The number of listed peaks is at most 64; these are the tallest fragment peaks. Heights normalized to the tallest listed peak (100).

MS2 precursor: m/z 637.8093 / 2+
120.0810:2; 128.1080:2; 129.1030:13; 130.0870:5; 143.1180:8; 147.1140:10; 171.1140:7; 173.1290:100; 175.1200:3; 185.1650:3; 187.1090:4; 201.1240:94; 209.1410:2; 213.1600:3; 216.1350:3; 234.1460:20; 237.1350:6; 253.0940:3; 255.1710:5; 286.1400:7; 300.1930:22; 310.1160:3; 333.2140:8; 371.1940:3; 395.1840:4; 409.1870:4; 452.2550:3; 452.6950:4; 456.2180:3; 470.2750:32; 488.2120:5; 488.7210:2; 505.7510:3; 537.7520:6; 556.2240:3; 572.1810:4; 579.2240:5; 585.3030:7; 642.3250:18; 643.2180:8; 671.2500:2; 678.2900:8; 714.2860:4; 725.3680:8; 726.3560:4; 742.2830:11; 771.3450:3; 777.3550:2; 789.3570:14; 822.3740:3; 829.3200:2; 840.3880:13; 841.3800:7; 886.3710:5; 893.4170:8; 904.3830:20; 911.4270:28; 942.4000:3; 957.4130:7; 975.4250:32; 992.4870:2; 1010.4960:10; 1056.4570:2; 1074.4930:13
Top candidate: SLVADM[Oxidation]GN[Deamidated]HVSK
Confidence: confident, 99%
Calculated mass: 1273.5973 Da | Precursor mass error: +5.3 ppm | Explained intensity: 85% | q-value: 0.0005 | Residues the ladder does not order: S1-L2
Identified fragments:
120.0810:2 [none]; 128.1080:2 [none]; 129.1030:13 [y1-H2O]; 130.0870:5 [y1-NH3]; 143.1180:8 [int. VA-CO]; 147.1140:10 [y1]; 171.1140:7 [int. VA]; 173.1290:100 [a2]; 175.1200:3 [none]; 185.1650:3 [int. LV-CO]; 187.1090:4 [int. VS]; 201.1240:94 [b2]; 209.1410:2 [int. HV-CO]; 213.1600:3 [int. LV]; 216.1350:3 [y2-H2O]; 234.1460:20 [y2]; 237.1350:6 [int. HV]; 253.0940:3 [int. N[Deamidated]H]; 255.1710:5 [none]; 286.1400:7 [int. VAD]; 300.1930:22 [b3]; 310.1160:3 [int. GN[Deamidated]H]; 333.2140:8 [y3]; 371.1940:3 [none]; 395.1840:4 [y7 2+]; 409.1870:4 [int. GN[Deamidated]HV]; 452.2550:3 [none]; 452.6950:4 [y8 2+]; 456.2180:3 [y9-CH4SO 2+]; 470.2750:32 [y4]; 488.2120:5 [y9 2+]; 488.7210:2 [none]; 505.7510:3 [y10-CH4SO 2+]; 537.7520:6 [y10 2+]; 556.2240:3 [none]; 572.1810:4 [none]; 579.2240:5 [none]; 585.3030:7 [y5]; 642.3250:18 [y6]; 643.2180:8 [none]; 671.2500:2 [none]; 678.2900:8 [none]; 714.2860:4 [none]; 725.3680:8 [none]; 726.3560:4 [none]; 742.2830:11 [none]; 771.3450:3 [y7-H2O]; 777.3550:2 [none]; 789.3570:14 [y7]; 822.3740:3 [none]; 829.3200:2 [none]; 840.3880:13 [y8-CH4SO]; 841.3800:7 [none]; 886.3710:5 [y8-H2O]; 893.4170:8 [none]; 904.3830:20 [y8]; 911.4270:28 [y9-CH4SO]; 942.4000:3 [b9]; 957.4130:7 [y9-H2O]; 975.4250:32 [y9]; 992.4870:2 [none]; 1010.4960:10 [y10-CH4SO]; 1056.4570:2 [none]; 1074.4930:13 [y10]

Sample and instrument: Organism(s): Arabidopsis thaliana. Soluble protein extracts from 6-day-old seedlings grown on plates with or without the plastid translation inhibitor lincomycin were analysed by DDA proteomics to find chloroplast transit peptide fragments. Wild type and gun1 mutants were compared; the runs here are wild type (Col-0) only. Conditions of this sample: strain: Col-0; genotype: wild type; material: seedlings (cotyledons); treatment: lincomycin; time: 6 days after sowing; extract: soluble protein fraction. Proteins were cut into peptides with trypsin. Recorded on Q Exactive.